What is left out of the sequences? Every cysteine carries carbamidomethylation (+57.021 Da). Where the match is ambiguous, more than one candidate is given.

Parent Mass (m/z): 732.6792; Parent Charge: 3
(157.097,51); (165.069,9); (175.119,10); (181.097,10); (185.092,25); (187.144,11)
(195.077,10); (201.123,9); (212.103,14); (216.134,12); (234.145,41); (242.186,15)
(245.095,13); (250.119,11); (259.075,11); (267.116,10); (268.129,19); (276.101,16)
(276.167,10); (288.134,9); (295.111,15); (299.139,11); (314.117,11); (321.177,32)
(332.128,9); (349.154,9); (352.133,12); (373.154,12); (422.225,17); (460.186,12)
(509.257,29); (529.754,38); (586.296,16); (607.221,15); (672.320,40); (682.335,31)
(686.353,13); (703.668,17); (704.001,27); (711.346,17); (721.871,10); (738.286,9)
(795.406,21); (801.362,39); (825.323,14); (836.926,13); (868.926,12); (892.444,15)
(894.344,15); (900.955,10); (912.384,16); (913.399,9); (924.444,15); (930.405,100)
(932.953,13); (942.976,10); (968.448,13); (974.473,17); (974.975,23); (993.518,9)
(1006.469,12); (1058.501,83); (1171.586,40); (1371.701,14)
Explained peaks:
- 930.405: y8
- 1058.501: y9
- 157.097: a2
- 234.145: y2
- 672.320: y6
- 1171.586: y10
- 801.362: y7
- 529.754: y9²⁺
- 321.177: y3
- 509.257: y5
- 704.001: y18³⁺+i
- 185.092: b2
- 974.975: y17-CH4SO²⁺+i
- 795.406: y14²⁺
- 268.129: b3-CH4SO
- 703.668: y18³⁺
- 974.473: y17-CH4SO²⁺
- 711.346: p-CH4SO³⁺
- 422.225: y4
- 276.101: M(ox)Q internal
- 586.296: y10²⁺
- 295.111: M(ox)F internal
- 607.221: b5
- 242.186: IK internal
- 924.444: y16-NH3²⁺
- 894.344: b8-H2O
- 825.323: b7
- 1371.701: y12
- 245.095: PM(ox) internal
- 836.926: y15-CH4SO²⁺
- 686.353: y12²⁺
- 932.953: y16²⁺
- 216.134: y2-H2O
- 868.926: y15²⁺
- 1006.469: y17²⁺
- 373.154: PM(ox)Q internal
- 460.186: b4
- 314.117: b3-H2O
- 721.871: y13²⁺
- 900.955: y16-CH4SO²⁺
- 267.116: M(ox)F-CO internal
- 332.128: b3
- 201.123: SI internal
Plausible peptides:
1. SPM(ox)QM(ox)FASIIKEEYSTSSK | 99%
Mods: oxidation on M3 and oxidation on M5
Elemental formula: C94H150N22O34S2
Theoretical neutral mass: 2195.0126 Da
Precursor error: +1.4 ppm
Share of listed intensity explained: 80%
Cleavages seen: 16 of 18
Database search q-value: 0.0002
Protein's organism: Acetivibrio thermocellus
Order not fixed by the main ion series: S8-I9, S18-K19

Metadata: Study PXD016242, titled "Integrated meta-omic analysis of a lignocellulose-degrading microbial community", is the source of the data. Conditions of this sample: organism: SEM1b microbial consortium (Ruminiclostridium thermocellum, Coprothermobacter proteolyticus, Methanothermobacter thermautotrophicus and others); material: cells from culture; medium: spruce cellulose medium; time: 23 h. The peptides come from proteins digested with trypsin. Fragmentation by HCD; spectra measured on Q Exactive.